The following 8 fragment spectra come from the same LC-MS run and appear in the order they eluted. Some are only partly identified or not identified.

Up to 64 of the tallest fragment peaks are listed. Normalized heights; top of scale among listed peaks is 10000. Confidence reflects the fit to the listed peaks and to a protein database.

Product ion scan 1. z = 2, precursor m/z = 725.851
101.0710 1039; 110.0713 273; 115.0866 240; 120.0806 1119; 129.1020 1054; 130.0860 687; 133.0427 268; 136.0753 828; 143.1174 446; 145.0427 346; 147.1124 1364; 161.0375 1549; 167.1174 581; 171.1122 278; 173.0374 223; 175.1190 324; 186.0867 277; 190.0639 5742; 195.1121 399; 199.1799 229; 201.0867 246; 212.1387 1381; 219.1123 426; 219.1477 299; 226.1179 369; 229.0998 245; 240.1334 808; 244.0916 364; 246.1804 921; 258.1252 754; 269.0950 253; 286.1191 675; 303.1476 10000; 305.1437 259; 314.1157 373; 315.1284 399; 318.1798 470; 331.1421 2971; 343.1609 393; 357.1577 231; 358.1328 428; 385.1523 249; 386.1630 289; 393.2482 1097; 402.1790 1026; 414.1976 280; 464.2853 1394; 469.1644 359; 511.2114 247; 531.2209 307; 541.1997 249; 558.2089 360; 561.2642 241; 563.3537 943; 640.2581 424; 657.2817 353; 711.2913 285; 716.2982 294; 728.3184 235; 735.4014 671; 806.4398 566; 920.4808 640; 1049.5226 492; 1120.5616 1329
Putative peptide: [+57.0215]-C[+57.0215]LAENAGDVAFVK (unlikely, 30%)
Peak annotations:
303.15 → a(2)+
190.06 → a(1)+
331.14 → b(2)+
464.29 → y(4)+
147.11 → y(1)+
1120.56 → y(11)+
120.08 → imm. F
393.25 → y(3)+
129.10 → y(1)-H2O+
402.18 → b(3)+
563.35 → y(5)+
246.18 → y(2)+
130.09 → y(1)-NH3+
735.40 → y(7)+
920.48 → y(9)+
806.44 → y(8)+
1049.52 → y(10)+
318.18 → internal VAF
143.12 → internal VA-CO
358.13 → internal NAGD
219.11 → internal AF
315.13 → internal AEN
343.16 → internal AGDV
244.09 → internal EN
531.22 → b(4)+
716.30 → b(6)+
386.16 → internal AENA
171.11 → internal VA
186.09 → internal NA
133.04 → imm. C(cam)
201.09 → internal AE

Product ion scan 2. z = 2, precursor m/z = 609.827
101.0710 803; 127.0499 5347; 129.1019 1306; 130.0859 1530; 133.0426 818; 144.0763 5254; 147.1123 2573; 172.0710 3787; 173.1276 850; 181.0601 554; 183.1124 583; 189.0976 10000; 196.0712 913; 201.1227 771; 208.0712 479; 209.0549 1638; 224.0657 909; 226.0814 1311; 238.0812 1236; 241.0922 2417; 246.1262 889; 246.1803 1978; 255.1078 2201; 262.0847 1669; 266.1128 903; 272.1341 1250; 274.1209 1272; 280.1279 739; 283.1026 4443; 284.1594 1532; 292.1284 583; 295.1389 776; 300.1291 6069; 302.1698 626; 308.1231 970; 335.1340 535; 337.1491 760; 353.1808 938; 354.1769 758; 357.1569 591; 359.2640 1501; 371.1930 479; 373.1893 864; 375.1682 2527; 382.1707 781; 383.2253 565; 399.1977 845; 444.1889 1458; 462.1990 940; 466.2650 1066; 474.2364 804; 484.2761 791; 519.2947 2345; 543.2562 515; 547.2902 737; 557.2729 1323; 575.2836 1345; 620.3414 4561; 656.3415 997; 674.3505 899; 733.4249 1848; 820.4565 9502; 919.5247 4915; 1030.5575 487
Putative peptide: [+57.0215]-NQVSLTC[+57.0215]LVK (probable, 85%)
Modifications: carbamidomethylation on the N-terminus and carbamidomethylation on C7 | Theoretical neutral mass: 1217.6438 Da | Share of listed intensity explained: 61% | Bonds covered: 9 of 9 | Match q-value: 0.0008
Peak annotations:
820.46 → y(7)+
300.13 → b(2)+
144.08 → a(1)+
919.52 → y(8)+
620.34 → y(5)+
283.10 → b(2)-NH3+
172.07 → b(1)+
147.11 → y(1)+
375.17 → internal LTC[+57.0215]
519.29 → y(4)+
246.18 → y(2)+
733.42 → y(6)+
262.08 → internal TC[+57.0215]
284.16 → internal SLT-H2O
130.09 → y(1)-NH3+
359.26 → y(3)+
129.10 → y(1)-H2O+
274.12 → internal C[+57.0215]L
272.13 → a(2)+
462.20 → internal SLTC[+57.0215]
246.13 → internal C[+57.0215]L-CO
373.19 → internal C[+57.0215]LV
173.13 → internal SL-CO
399.20 → b(3)+
133.04 → imm. C(cam)
474.24 → internal TC[+57.0215]LV
101.07 → imm. Q
382.17 → b(3)-NH3+
201.12 → internal SL
302.17 → internal SLT
357.16 → internal LTC[+57.0215]-H2O
183.11 → internal SL-H2O
1030.56 → y(9)-NH3+

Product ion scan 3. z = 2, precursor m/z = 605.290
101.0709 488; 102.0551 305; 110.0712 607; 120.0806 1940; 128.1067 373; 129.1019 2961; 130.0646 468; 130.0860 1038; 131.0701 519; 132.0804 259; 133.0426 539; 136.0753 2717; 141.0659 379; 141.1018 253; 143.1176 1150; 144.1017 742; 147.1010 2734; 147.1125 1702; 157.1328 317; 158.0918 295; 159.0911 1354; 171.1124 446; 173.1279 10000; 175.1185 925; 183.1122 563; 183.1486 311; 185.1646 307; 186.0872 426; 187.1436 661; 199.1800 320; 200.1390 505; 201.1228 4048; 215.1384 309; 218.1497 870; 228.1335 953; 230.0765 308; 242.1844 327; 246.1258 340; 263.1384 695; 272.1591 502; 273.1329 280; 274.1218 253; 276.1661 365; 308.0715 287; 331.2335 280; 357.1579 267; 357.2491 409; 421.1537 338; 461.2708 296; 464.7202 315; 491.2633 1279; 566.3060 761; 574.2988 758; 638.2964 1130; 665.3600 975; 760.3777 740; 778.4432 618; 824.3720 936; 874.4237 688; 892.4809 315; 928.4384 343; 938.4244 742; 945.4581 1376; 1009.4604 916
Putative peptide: SLANWM[+15.9949]C[+57.0215]LAK (confident, 98%)
Modifications: oxidation on M6 and carbamidomethylation on C7 | Theoretical neutral mass: 1208.5682 Da | Share of listed intensity explained: 60% | Bonds covered: 8 of 9 | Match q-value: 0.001 | Protein: Lysozyme C (LYZ, P61626) | Residues: 42-51
Peak annotations:
173.13 → a(2)+
201.12 → b(2)+
129.10 → y(1)-H2O+
147.11 → y(1)+
945.46 → y(8)-CH4SO+
159.09 → imm. W
491.26 → y(4)+
638.30 → y(5)+
130.09 → y(1)-NH3+
824.37 → y(6)+
1009.46 → y(8)+
218.15 → y(2)+
574.30 → y(5)-CH4SO+
938.42 → y(7)+
760.38 → y(6)-CH4SO+
874.42 → y(7)-CH4SO+
183.11 → b(2)-H2O+
133.04 → imm. C(cam)
200.14 → y(2)-H2O+
272.16 → b(3)+
186.09 → internal AN
928.44 → b(8)-CH4SO+
246.13 → internal C[+57.0215]L-CO
421.15 → internal M[+15.9949]C[+57.0215]L
158.09 → internal AN-CO
308.07 → internal M[+15.9949]C[+57.0215]
331.23 → y(3)+
274.12 → internal C[+57.0215]L

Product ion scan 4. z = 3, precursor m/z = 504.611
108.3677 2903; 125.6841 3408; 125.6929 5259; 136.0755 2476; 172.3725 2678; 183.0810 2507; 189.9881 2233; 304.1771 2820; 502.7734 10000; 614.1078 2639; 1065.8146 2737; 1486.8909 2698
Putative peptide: no confident match

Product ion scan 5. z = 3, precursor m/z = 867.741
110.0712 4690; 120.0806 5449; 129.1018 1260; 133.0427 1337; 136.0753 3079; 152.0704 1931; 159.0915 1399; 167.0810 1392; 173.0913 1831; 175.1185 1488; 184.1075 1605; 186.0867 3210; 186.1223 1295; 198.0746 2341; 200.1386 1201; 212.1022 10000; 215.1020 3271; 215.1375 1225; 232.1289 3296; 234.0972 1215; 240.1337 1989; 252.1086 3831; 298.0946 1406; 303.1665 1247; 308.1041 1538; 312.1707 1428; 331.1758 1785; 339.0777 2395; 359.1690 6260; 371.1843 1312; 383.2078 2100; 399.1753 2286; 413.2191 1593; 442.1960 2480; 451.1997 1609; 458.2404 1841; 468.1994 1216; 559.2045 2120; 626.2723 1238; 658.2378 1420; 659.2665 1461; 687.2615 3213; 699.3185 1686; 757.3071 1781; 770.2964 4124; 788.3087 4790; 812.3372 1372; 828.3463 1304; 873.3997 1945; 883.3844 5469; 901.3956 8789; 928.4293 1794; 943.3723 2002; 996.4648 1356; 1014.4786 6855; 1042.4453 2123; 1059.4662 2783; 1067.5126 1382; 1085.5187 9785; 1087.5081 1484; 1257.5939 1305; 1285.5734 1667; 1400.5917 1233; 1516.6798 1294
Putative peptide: GGHFC[+57.0215]GATLIAPNFVMSAAHC[+57.0215]VANV (confident, 99%)
Modifications: carbamidomethylation on C5 and carbamidomethylation on C21 | Theoretical neutral mass: 2600.2087 Da | Share of listed intensity explained: 74% | Bonds covered: 13 of 24 | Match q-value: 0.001 | Protein: Neutrophil elastase (ELANE, P08246) | Residues: 51-75
Peak annotations:
212.10 → internal PN
1085.52 → b(11)+
901.40 → b(9)+
1014.48 → b(10)+
359.17 → internal PNF
883.38 → b(9)-H2O+
120.08 → imm. F
788.31 → b(8)+
110.07 → imm. H
770.30 → b(8)-H2O+
252.11 → b(3)+
232.13 → y(2)+
215.10 → y(2)-NH3+
687.26 → b(7)+
186.09 → internal AN
1059.47 → y(10)+
442.20 → b(9)-H2O++
399.18 → b(4)+
1042.45 → y(10)-NH3+
559.20 → b(5)+
873.40 → a(9)+
458.24 → internal PNFV
173.09 → internal AT
928.43 → y(9)+
699.32 → y(6)+
451.20 → b(9)++
184.11 → internal PN-CO
308.10 → internal FC[+57.0215]
659.27 → a(7)+
298.09 → internal HC[+57.0215]
1067.51 → b(11)-H2O+
996.46 → b(10)-H2O+
133.04 → imm. C(cam)
1516.68 → y(14)+
303.17 → y(3)+
215.14 → internal TL
468.20 → internal AHC[+57.0215]V
234.10 → b(3)-H2O+

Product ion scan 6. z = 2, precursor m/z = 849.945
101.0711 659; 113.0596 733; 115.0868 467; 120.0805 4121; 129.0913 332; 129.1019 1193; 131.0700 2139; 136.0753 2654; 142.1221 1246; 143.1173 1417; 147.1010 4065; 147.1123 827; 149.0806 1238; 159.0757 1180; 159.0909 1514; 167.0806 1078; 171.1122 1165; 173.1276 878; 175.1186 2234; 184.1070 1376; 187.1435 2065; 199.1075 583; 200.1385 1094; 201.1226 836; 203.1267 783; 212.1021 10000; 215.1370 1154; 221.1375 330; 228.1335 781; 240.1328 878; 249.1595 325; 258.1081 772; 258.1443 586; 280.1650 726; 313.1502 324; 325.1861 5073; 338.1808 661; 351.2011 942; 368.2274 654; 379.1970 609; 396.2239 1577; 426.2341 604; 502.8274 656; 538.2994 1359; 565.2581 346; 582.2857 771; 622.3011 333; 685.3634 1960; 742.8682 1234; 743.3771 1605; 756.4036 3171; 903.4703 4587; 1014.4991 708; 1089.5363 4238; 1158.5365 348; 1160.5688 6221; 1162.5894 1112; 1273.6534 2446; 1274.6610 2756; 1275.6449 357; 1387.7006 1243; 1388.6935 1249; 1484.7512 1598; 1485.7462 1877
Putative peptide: ITPNLAE[+57.0215]FAFSLYR (probable, 90%)
Modifications: carbamidomethylation on E7 | Theoretical neutral mass: 1697.8777 Da | Share of listed intensity explained: 70% | Bonds covered: 11 of 13 | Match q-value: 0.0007 | Protein: Alpha-1-antitrypsin (SERPINA1, P01009) | Residues: 50-63
Peak annotations:
212.10 → internal PN
1160.57 → y(9)+
325.19 → internal PNL
903.47 → y(7)+
1089.54 → y(8)+
120.08 → imm. F
756.40 → y(6)+
1274.66 → y(10)+ isotope
136.08 → imm. Y
1273.65 → y(10)+
175.12 → y(1)+
187.14 → a(2)+
685.36 → y(5)+
1485.75 → y(12)+ isotope
1484.75 → y(12)+
396.22 → internal PNLA
184.11 → internal PN-CO
538.30 → y(4)+
1388.69 → y(11)+ isotope
1387.70 → y(11)+
171.11 → internal TP-CO
215.14 → b(2)+
200.14 → internal NL-CO
173.13 → internal SL-CO
201.12 → internal SL
228.13 → internal NL
258.11 → internal AE[+57.0215]
582.29 → internal PNLAE[+57.0215]
338.18 → y(2)+
426.23 → b(4)+
199.11 → internal TP
313.15 → internal TPN

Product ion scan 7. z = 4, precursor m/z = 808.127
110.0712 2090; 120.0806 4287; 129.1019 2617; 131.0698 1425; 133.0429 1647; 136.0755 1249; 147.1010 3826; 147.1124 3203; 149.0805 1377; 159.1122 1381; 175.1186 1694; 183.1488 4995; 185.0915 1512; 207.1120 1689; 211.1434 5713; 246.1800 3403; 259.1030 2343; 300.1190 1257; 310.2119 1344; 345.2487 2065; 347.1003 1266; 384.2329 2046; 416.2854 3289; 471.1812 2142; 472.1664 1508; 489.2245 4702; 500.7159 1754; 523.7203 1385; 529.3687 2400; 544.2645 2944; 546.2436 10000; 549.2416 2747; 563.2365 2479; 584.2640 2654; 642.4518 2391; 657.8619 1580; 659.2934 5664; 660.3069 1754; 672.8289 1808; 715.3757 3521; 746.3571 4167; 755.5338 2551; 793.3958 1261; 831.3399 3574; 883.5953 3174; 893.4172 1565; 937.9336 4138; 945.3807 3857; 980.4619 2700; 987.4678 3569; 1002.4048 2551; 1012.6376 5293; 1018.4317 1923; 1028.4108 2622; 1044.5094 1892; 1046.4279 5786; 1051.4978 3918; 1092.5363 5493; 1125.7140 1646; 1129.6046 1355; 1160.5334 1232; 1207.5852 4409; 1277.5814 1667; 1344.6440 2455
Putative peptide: RGGIC[+57.0215]N[+0.9840]GDGGTPLVC[+57.0215]EGLAHGVASFSLGPC[+57.0215]GR (confident, 99%)
Modifications: carbamidomethylation on C5, deamidation on N6, carbamidomethylation on C15 and carbamidomethylation on C30 | Theoretical neutral mass: 3228.4863 Da | Share of listed intensity explained: 60% | Bonds covered: 18 of 31 | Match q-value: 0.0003 | Protein: Azurocidin (AZU1, P20160) | Residues: 193-224
Peak annotations:
546.24 → y(5)+
1046.43 → b(11)+
211.14 → internal PL
659.29 → b(6)+
1092.54 → y(21)++
183.15 → internal PL-CO
489.22 → y(4)+
1207.59 → y(12)+
120.08 → imm. F
746.36 → y(7)+
937.93 → y(18)++
1051.50 → y(10)+
945.38 → b(10)+
831.34 → b(8)+
987.47 → y(19)++
544.26 → b(5)+
980.46 → y(9)+
1028.41 → b(11)-H2O+
563.24 → b(12)-H2O++
1344.64 → y(13)+
110.07 → imm. H
384.23 → b(4)+
1018.43 → a(11)+
672.83 → y(13)++
175.12 → y(1)+
1277.58 → b(26)-NH3++
133.04 → imm. C(cam)
893.42 → y(8)+
523.72 → b(11)++
310.21 → internal PLV
347.10 → internal C[+57.0215]EG
793.40 → y(16)++
1160.53 → b(24)-NH3++

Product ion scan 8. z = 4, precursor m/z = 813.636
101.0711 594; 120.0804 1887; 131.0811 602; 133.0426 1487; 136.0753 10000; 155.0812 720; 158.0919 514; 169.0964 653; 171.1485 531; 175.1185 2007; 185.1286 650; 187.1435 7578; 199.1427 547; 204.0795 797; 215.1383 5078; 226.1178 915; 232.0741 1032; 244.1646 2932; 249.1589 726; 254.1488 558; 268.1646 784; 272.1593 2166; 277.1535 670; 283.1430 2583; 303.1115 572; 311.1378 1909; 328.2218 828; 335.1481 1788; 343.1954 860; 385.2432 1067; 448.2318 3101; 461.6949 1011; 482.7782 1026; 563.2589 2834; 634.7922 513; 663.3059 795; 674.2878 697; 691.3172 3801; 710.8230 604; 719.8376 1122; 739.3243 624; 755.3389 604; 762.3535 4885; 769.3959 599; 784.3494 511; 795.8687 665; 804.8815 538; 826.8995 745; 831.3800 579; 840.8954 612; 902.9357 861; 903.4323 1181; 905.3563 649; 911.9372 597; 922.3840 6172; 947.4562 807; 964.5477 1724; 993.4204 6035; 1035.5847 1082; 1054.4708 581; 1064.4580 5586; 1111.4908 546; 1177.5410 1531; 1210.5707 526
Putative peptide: TLLGPAFAEC[+57.0215]H[+57.0215]ALVDSTAYLAAC[+57.0215]AQDLC[+57.0215]R (possible, 50%); alternatively TLLGPAFAE[+57.0215]C[+57.0215]HALVDSTAYLAAC[+57.0215]AQDLC[+57.0215]R (unlikely, 15%)
The site of the modification is ambiguous.
Peak annotations, assuming the first:
136.08 → imm. Y
187.14 → a(2)+
922.38 → y(7)+
993.42 → y(8)+
1064.46 → y(9)+
215.14 → b(2)+
762.35 → y(6)+
691.32 → y(5)+
448.23 → y(3)+
563.26 → y(4)+
175.12 → y(1)+
120.08 → imm. F
335.15 → y(2)+
1177.54 → y(10)+
133.04 → imm. C(cam)
385.24 → b(4)+
232.07 → internal AC[+57.0215]
461.69 → y(7)++
226.12 → internal GPA
328.22 → b(3)+
947.46 → b(18)-H2O++
204.08 → internal AC[+57.0215]-CO
268.16 → internal LGP
826.90 → b(15)++
249.16 → internal YL-CO
155.08 → internal GP
674.29 → y(5)-NH3+
277.15 → internal YL
169.10 → internal PA
185.13 → internal AL
905.36 → y(7)-NH3+
769.40 → b(14)++
911.94 → b(17)-H2O++
101.07 → imm. Q
303.11 → internal AAC[+57.0215]
158.09 → y(1)-NH3+

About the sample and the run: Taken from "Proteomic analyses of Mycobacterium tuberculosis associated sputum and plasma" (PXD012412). The study covers Mycobacterium tuberculosis and Homo sapiens. Proteomic survey of sputum and blood plasma from people with active tuberculosis, latent tuberculosis and healthy individuals, aiming to find biomarkers that distinguish infection outcomes. Peptides were produced with trypsin as the protease. Which instrument and fragmentation? Q Exactive and HCD.